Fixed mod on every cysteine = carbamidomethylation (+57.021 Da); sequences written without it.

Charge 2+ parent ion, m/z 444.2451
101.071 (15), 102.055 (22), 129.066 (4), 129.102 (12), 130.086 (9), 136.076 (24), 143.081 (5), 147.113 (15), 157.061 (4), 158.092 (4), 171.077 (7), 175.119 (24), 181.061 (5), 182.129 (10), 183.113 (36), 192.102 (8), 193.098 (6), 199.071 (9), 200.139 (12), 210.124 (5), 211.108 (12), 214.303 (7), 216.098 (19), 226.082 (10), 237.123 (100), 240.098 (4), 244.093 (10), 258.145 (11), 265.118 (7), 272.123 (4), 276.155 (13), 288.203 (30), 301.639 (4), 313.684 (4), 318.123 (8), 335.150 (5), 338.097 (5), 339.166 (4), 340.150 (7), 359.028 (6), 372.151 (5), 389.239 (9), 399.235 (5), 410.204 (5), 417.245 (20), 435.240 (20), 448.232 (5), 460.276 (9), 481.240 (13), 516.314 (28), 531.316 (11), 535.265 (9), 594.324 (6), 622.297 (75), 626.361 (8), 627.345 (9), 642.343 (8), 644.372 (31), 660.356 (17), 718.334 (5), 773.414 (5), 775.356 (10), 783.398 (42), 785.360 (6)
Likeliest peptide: QVEAALEK
Chance of being right: 0.99
Alternative assignments: none close
Modified residues: none
Formula: C38H66N10O14
Monoisotopic mass: 886.4760 Da
Precursor mass error: -0.4 ppm
Backbone bonds with an ion: 6 of 7
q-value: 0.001
Neutral mass: 886.476 Da
Order taken from the database: Q1-V2
Annotated peaks: 102.055 immonium E, 435.240 parent-H2O++, 660.356 y6+, 101.071 a1+, 147.113 y1+, 481.240 b5-H2O+, 276.155 y2+, 200.139 a2+, 129.102 y1-H2O+, 211.108 b2-NH3+, 258.145 y2-H2O+, 531.316 y5+, 130.086 y1-NH3+, 460.276 y4+, 389.239 y3+, 642.343 y6-H2O+, 340.150 b3-NH3+, 594.324 b6-H2O+, 210.124 b2-H2O+, 410.204 b4-H2O+, 339.166 b3-H2O+, 272.123 int EAA

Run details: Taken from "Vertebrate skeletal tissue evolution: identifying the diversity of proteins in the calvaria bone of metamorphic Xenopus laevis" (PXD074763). Sample species: Xenopus laevis. Sample details: material: calvaria bone (frontoparietal); time: stage NF60 (metamorphic tadpole). Protease: trypsin. Instrument used: Q Exactive HF-X. Fragmentation used: HCD.